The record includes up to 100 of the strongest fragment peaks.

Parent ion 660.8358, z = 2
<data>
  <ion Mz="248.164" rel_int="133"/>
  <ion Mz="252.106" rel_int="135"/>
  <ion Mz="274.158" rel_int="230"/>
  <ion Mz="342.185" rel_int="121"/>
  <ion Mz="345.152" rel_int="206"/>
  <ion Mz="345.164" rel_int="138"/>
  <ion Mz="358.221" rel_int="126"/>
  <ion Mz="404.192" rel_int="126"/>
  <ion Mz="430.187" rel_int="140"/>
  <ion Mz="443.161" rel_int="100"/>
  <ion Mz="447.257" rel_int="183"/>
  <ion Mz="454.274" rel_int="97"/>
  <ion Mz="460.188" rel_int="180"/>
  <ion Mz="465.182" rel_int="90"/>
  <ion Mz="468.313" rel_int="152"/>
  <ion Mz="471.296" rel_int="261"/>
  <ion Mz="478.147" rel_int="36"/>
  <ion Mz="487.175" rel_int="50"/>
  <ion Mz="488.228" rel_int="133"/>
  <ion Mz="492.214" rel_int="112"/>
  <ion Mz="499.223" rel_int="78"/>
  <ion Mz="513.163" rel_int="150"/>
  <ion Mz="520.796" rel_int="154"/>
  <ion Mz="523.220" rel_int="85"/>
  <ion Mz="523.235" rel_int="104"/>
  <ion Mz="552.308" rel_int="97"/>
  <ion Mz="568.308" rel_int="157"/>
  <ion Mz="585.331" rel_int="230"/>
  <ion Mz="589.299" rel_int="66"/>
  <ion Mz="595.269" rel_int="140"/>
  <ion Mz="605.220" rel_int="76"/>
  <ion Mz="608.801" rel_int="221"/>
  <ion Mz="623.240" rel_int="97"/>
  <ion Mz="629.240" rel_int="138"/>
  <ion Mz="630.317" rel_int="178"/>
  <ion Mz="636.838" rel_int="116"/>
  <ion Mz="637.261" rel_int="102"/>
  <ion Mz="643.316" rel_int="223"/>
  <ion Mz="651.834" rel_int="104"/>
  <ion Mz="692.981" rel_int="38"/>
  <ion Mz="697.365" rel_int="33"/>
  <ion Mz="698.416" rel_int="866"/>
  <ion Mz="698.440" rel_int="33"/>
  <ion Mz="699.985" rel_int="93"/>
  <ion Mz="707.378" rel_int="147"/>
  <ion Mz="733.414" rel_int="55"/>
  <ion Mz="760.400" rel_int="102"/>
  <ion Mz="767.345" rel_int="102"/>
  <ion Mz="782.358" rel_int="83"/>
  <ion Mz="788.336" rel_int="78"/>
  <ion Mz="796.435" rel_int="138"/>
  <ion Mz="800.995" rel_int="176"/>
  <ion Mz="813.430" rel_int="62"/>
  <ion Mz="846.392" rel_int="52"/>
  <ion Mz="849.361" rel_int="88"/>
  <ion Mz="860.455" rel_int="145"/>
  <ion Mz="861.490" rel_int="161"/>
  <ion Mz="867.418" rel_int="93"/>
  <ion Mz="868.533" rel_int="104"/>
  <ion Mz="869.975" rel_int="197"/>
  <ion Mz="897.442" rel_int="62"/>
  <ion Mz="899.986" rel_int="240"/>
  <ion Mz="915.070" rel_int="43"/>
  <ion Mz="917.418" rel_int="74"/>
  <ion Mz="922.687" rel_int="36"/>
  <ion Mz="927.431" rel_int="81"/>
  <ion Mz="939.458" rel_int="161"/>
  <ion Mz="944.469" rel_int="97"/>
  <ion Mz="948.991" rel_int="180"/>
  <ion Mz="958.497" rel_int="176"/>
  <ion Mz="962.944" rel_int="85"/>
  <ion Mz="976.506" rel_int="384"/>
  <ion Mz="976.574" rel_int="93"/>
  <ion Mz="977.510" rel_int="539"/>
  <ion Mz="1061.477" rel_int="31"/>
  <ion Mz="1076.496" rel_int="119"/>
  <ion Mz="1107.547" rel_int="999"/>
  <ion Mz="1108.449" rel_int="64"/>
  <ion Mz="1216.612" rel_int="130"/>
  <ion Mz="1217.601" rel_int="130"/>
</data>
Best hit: NVMDYLNPNIK (confidence 99%)
Elemental formula: C58H93N15O18S
Calculated monoisotopic mass: 1319.6544 Da
Intensity explained: 34%
Cleavages seen: 7 of 10
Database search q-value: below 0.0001
From protein: Alpha-glycosyltransferase-like protein Glycosyltransferase family 4 (Fjoh_0338, A5FN53)
Measured neutral mass: 1319.657 Da
Residues whose order the peaks leave open: N1-V2, P8-N9, I10-K11
Interpreted peaks:
345.164  b3
443.161  b4-NH3
454.274  y4-NH3
460.188  b4
471.296  y4
523.220  int MDYL
568.308  y5-NH3
585.331  y5
623.240  b5
651.834  prec-H2O^2
698.416  y6
861.490  y7
958.497  y8-H2O
976.506  y8
1061.477  b9
1107.547  y9

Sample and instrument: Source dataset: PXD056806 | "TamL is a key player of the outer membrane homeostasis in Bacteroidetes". The sample is from Flavobacterium johnsoniae. The sample: medium: CYE medium. The protease here was trypsin. Data were collected on timsTOF Pro.